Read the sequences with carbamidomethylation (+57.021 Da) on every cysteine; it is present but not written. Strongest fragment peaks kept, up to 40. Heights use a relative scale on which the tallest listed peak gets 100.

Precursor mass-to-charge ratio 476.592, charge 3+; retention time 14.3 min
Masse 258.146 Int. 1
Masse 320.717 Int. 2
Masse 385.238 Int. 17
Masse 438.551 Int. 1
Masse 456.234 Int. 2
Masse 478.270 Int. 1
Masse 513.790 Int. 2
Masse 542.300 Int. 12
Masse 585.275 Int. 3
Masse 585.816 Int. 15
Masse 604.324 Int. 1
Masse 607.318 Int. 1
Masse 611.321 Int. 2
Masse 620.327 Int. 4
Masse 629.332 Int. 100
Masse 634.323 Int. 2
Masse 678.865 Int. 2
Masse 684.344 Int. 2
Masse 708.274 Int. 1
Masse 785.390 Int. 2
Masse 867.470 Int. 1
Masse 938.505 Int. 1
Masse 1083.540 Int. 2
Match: AVSSGAADERVPLR, very strong, 99%
Elemental formula: C59H102N20O21
Monoisotopic mass: 1426.7528 Da
Intensity explained: 89%
Species: Myxococcus xanthus
Observed mass: 1426.754 Da
Peak assignments:
m/z 320.72: y5++
m/z 385.24: y6++
m/z 478.27: y8++
m/z 513.79: y9++
m/z 542.30: y10++
m/z 585.82: y11++
m/z 629.33: y12++
m/z 678.87: y13++
m/z 258.15: b3+
m/z 867.47: y7-NH3+
m/z 938.51: y8-NH3+
m/z 620.33: y12-H2O++

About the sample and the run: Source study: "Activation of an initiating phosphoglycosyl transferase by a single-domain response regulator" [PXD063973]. The sample was sourced from Myxococcus xanthus DK 1622. Sample conditions: strain: DK1622 background; material: cells. The sample was digested using trypsin. Recorded with HCD fragmentation (instrument: Orbitrap Exploris 480).